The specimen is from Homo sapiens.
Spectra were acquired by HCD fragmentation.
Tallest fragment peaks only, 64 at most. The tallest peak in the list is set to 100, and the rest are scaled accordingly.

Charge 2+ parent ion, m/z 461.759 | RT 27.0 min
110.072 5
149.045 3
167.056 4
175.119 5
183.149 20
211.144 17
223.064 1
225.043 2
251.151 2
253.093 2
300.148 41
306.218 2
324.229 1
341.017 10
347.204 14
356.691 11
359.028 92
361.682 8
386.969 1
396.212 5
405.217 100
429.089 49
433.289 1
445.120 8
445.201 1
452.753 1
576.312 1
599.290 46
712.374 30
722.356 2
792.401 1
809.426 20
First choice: IPLHDATR
Confidence: 50%
Other contenders: IPIHDATR - 50%
Observed mass: 921.503 Da
Marked peaks for the first candidate:
- y1, 175.119
- y3, 347.204
- y5, 599.290
- y5^2+, 300.148
- y6, 712.374
- y6^2+, 356.691
- y7, 809.426
- y7^2+, 405.217
- b2, 211.144
- b3, 324.229
- b5, 576.312
- y4-NH3, 445.201
- y7-NH3, 792.401
- y7-H2O^2+, 396.212
- b3-H2O, 306.218
- a2, 183.149
- precursor-H2O^2+, 452.753
- internal LH, 251.151
- internal HD, 253.093
- immonium H, 110.072